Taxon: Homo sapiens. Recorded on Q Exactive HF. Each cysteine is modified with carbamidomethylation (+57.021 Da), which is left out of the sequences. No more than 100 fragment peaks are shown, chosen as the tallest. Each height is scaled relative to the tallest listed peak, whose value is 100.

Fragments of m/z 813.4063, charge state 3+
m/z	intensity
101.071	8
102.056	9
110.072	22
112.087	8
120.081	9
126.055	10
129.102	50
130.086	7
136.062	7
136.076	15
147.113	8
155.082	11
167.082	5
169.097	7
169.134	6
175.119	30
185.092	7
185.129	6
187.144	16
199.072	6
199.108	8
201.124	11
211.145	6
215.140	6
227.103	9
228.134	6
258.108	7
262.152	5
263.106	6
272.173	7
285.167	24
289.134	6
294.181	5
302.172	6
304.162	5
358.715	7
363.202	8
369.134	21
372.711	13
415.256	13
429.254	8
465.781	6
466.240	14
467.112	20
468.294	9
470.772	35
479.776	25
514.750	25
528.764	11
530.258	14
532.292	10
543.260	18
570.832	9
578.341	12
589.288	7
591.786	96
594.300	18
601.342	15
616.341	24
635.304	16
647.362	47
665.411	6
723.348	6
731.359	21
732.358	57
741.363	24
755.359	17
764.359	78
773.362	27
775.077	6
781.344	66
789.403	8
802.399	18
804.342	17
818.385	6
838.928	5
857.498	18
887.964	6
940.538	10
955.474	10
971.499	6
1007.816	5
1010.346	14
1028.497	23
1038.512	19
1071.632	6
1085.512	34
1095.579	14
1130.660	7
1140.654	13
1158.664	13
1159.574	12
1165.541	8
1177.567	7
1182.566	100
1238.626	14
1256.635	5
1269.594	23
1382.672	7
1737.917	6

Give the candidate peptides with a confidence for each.
RQPPVS[Phospho]PLTLSPGPEAHQGFSR - near certain

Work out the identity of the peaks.
y1	175.119
y2	262.152
y4	466.240
y5	594.300
y6	731.359
y7	802.399
y9	1028.497
y9(2+)	514.750
y10	1085.512
y10(2+)	543.260
y11	1182.566
y11(2+)	591.786
y12	1269.594
y12(2+)	635.304
y13	1382.672
b2	285.167
b5	578.341
b8	955.474
b9(2+)	528.764
b11	1256.635
y11-NH3	1165.541
y16-NH3(2+)	838.928
b6-H3PO4	647.362
b7-H3PO4(2+)	372.711
b8-H3PO4	857.498
b8-H3PO4(2+)	429.254
b9-H2O	1038.512
b9-H3PO4(2+)	479.776
b10-H3PO4	1071.632
b11-H3PO4	1158.664
b11-H2O	1238.626
int PG	155.082
int SP-H2O	167.082
int SP	185.092
int LT-CO	187.144
int PE-CO	199.108
int LS	201.124
int PL	211.145
int LT	215.140
int PE	227.103
int PPV	294.181
int TLS	302.172
int LTLS	415.256
imm. Q	101.071
imm. E	102.056
imm. H	110.072
imm. R-NH3	112.087
imm. F	120.081

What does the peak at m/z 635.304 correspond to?
The identity of the m/z 635.304 peak is y12(2+): the last 12 residues (SPGPEAHQGFSR), charge 2+.

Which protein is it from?
CREB-regulated transcription coactivator 3 (CRTC3, Q6UUV7), residues 386 to 407.